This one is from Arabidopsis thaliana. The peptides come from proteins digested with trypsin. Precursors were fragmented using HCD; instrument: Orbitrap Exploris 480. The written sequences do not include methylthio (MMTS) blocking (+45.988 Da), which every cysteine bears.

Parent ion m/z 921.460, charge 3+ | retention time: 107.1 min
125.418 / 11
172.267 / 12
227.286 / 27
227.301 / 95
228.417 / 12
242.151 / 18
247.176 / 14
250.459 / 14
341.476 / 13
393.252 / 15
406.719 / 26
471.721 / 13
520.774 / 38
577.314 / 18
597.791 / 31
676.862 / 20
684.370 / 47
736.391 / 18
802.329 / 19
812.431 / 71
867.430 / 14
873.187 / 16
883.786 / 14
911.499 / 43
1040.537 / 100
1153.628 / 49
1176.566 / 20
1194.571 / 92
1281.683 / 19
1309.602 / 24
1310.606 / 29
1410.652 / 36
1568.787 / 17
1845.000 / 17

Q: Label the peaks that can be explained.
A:
| m/z | ion |
|---|---|
| 242.151 | IQ internal |
| 393.252 | y3 |
| 406.719 | b7 2+ |
| 520.774 | b9 2+ |
| 577.314 | b10 2+ |
| 597.791 | y10 2+ |
| 676.862 | b12 2+ |
| 684.370 | b6 |
| 736.391 | y6 |
| 812.431 | b7 |
| 867.430 | y7 |
| 911.499 | b8 |
| 1040.537 | b9 |
| 1153.628 | b10 |
| 1176.566 | y10-H2O |
| 1194.571 | y10 |
| 1281.683 | b11 |
| 1309.602 | y11 |
| 1310.606 | y11 M+1 |
| 1410.652 | y12 |
| 1568.787 | b14 |

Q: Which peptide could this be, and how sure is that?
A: RELDGIQVELQATDPTEMDLDVFK
How sure: 99%

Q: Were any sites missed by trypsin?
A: Yes: after R1 (1 in all).

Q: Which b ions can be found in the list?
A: b6, b7, b8, b9, b10, b11, b12 and b14.

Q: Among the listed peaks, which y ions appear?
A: y3, y6, y7, y10, y11 and y12.

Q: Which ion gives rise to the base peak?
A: The peak at m/z 1040.537 is assigned to b9, which represents the first 9 residues (RELDGIQVE), charge 1+.